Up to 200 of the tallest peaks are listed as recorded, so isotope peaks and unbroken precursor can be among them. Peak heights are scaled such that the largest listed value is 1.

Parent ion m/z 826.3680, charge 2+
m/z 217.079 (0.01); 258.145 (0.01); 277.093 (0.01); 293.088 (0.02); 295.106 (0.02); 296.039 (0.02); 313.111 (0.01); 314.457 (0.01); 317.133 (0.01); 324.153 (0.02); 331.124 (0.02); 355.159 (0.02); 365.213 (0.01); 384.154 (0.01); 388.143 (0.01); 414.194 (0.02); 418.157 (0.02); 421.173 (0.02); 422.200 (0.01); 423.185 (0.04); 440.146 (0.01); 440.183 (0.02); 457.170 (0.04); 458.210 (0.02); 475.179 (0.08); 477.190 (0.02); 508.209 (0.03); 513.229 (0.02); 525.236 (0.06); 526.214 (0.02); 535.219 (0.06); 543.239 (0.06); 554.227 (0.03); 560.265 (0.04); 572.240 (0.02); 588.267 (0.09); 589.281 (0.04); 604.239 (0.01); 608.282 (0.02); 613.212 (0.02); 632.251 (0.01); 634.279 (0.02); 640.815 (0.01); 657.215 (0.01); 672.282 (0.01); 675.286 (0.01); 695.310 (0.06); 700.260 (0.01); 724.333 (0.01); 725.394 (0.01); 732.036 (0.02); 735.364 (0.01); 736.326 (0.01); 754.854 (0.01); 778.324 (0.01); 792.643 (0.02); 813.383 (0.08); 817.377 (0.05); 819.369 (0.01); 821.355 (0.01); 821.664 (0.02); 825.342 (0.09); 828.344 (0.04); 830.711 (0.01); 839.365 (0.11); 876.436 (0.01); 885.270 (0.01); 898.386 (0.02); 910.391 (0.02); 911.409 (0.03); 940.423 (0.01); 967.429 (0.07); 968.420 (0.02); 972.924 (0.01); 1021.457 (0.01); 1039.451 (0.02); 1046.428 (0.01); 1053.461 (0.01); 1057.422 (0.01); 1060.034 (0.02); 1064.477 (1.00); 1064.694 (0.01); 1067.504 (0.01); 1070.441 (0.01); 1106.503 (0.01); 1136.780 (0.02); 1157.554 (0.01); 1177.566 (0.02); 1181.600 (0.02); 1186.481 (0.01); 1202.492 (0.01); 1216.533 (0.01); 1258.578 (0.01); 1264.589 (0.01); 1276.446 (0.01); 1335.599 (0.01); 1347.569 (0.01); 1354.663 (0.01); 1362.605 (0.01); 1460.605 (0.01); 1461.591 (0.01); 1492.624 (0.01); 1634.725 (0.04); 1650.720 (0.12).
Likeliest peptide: GSENSLPGAGSSGNFDR (confidence 99%)
Monoisotopic mass: 1650.7234 Da; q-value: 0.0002; Protein match: Protein prune homolog 2 (PRUNE2, Q8WUY3); Protein positions: 1517-1533; Observed mass: 1650.721 Da
Fragment assignments:
331.124 SEN internal
388.143 b4
418.157 SENS internal
457.170 b5-H2O
475.179 b5
560.265 a6
588.267 b6
589.281 y12++
608.282 y5
695.310 y6
724.333 b8-H2O
813.383 b9
817.377 parent-H2O++
821.355 y8-H2O
839.365 y8
910.391 y9
967.429 y10
1064.477 y11
1177.566 y12
1264.589 y13
1362.605 b15
1460.605 b16-NH3

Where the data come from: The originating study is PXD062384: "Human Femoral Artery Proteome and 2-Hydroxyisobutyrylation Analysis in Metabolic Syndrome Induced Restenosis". Sampled organism(s): Homo sapiens. Digestion enzyme: trypsin. Source instrument: timsTOF Pro. Processing: isotope clusters collapsed and converted to charge 1; other peaks left as measured.